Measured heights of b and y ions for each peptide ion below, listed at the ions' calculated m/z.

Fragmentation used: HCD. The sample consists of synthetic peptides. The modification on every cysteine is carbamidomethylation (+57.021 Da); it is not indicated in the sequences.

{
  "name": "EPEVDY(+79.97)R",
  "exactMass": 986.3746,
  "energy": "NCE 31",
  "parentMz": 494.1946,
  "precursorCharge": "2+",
  "mz": [175.1190,227.1026,316.6256,418.1486,429.6733,533.1755,632.2440,761.2866],
  "intensity": [9,3,3,67,11,100,35,25],
  "ann": ["y1","b2","y4++","y2","y6++","y3","y4","y5"]
}

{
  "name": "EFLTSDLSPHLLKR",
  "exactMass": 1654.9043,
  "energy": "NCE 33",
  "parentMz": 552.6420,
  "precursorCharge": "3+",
  "mz": [175.1190,277.1183,303.2139,333.7241,382.2505,390.2024,416.2980,425.7665,482.3085,529.3820,539.8220,583.3380,633.8619,666.4410,690.4039,763.4937,763.9381,850.5258,963.6098,1078.6367,1165.6688],
  "intensity": [22,32,11,21,51,4,17,28,34,20,32,91,100,12,29,85,2,35,8,5,6],
  "ann": ["y1","b2","y2","y5++","y6++","b3","y3","y7++","y8++","y4","y9++","y10++","y11++","y5","y12++","y6","y13++","y7","y8","y9","y10"]
}

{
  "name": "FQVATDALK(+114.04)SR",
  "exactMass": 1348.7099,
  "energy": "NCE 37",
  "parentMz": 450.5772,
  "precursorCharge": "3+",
  "mz": [175.1190,252.6481,262.1510,276.1343,309.1901,344.7086,375.2027,402.2221,446.2398,488.2645,504.2889,617.3729,662.3144,688.4100,803.4370,904.4847,975.5218],
  "intensity": [20,1,53,63,5,2,17,1,5,2,100,42,2,32,20,15,12],
  "ann": ["y1","y3++","y2","b2","y4++","y5++","b3","y6++","b4","y8++","y3","y4","b6","y5","y6","y7","y8"]
}